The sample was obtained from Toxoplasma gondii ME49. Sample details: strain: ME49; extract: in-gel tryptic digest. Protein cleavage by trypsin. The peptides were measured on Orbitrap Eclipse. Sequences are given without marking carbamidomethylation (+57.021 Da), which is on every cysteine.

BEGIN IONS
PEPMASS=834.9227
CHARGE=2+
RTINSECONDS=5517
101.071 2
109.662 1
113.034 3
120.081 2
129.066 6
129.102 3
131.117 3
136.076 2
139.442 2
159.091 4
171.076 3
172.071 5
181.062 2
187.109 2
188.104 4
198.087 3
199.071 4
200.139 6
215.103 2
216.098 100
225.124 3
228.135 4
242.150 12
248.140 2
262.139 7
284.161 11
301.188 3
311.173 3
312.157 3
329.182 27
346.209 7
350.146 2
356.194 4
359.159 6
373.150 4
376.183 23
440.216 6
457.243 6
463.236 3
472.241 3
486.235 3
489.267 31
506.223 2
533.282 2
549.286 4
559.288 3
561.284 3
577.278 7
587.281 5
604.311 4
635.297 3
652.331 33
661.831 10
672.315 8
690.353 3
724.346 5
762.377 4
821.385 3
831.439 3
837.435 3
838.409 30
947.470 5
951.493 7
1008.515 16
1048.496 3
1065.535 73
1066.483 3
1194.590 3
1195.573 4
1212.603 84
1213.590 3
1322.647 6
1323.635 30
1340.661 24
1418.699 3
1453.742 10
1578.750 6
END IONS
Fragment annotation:
m/z 262.139: y2
m/z 376.183: y3
m/z 489.267: y4
m/z 652.331: y5
m/z 838.409: y6
m/z 951.493: y7
m/z 1008.515: y8
m/z 1065.535: y9
m/z 1212.603: y10
m/z 1340.661: y11
m/z 1453.742: y12
m/z 216.098: b2
m/z 329.182: b3
m/z 457.243: b4
m/z 604.311: b5
m/z 831.439: b8
m/z 129.102: y1-H2O
m/z 359.159: y3-NH3
m/z 472.241: y4-NH3
m/z 635.297: y5-NH3
m/z 821.385: y6-NH3
m/z 1194.590: y10-H2O
m/z 1195.573: y10-NH3
m/z 1322.647: y11-H2O
m/z 1323.635: y11-NH3
m/z 661.831: y11-H2O^2+
m/z 198.087: b2-H2O
m/z 199.071: b2-NH3
m/z 311.173: b3-H2O
m/z 312.157: b3-NH3
m/z 440.216: b4-NH3
m/z 587.281: b5-NH3
m/z 188.104: a2
m/z 301.188: a3
m/z 200.139: internal NI-CO
m/z 228.135: internal NI
m/z 242.150: internal IQ
m/z 356.194: internal NIQ
m/z 463.236: internal LWY
m/z 506.223: internal YLND
m/z 577.278: internal WYLN
m/z 101.071: immonium Q
m/z 120.081: immonium F
m/z 136.076: immonium Y
m/z 159.091: immonium W
Call: TNIQFGGLWYLNDK
How sure: 99%
Intensity explained: 84%
Bond coverage: 11 of 13